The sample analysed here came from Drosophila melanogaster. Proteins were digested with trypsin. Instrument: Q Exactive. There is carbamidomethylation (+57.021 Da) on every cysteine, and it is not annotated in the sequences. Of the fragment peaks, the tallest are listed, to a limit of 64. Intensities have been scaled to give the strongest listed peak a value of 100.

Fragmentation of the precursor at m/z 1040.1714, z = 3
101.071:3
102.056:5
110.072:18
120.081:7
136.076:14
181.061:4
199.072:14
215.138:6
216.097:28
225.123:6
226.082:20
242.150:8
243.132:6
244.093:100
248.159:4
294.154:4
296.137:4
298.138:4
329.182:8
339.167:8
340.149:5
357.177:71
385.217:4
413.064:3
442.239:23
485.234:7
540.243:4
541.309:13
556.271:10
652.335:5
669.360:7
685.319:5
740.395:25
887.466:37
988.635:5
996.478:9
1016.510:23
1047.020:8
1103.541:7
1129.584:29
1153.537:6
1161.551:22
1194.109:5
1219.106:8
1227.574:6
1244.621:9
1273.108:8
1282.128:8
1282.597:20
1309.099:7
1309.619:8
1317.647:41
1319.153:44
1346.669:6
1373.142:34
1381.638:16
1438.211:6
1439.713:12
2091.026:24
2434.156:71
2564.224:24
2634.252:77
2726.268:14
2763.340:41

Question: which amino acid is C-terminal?
Lysine, i.e. K.

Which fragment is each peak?
y(2) +TK: 248.159
y(3) +H: 385.217
y(4) +G: 442.239
y(5) +V: 541.309
y(6) +Q: 669.360
y(7) +A: 740.395
y(8) +F: 887.466
y(9) +E: 1016.510
y(10) +L: 1129.584
y(11) +D: 1244.621
y(17)++: 996.478
y(18) +V: 2091.026
y(19)++ +D: 1103.541
y(21) +LD: 2434.156
y(22)++ +E: 1282.128
y(23) +A: 2634.252
y(23)++: 1317.647
y(25)++ +LQ: 1438.211
b(2) +NE: 244.093
b(3) +L: 357.177
b(4) +Q: 485.234
b(5) +A: 556.271
b(6) +E: 685.319
y(6)-NH3: 652.335
y(22)-H2O++: 1273.108
y(23)-NH3++: 1309.099
y(24)-NH3++: 1373.142
b(2)-H2O: 226.082
b(3)-H2O: 339.167
b(3)-NH3: 340.149
a(2): 216.097
a(3): 329.182
internal EL-CO: 215.138
internal EL-H2O: 225.123
internal LQ: 242.150
internal EL: 243.132
internal VGH: 294.154
Q immonium: 101.071
E immonium: 102.056
H immonium: 110.072
F immonium: 120.081
Y immonium: 136.076

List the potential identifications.
#1 NELQAELDDVREDLAYDLEFAQVGHTK (firm)

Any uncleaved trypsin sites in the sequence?
Yes, 1: after R11.

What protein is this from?
AT05261p (CG31652, Q58CJ1), residues 861 to 887.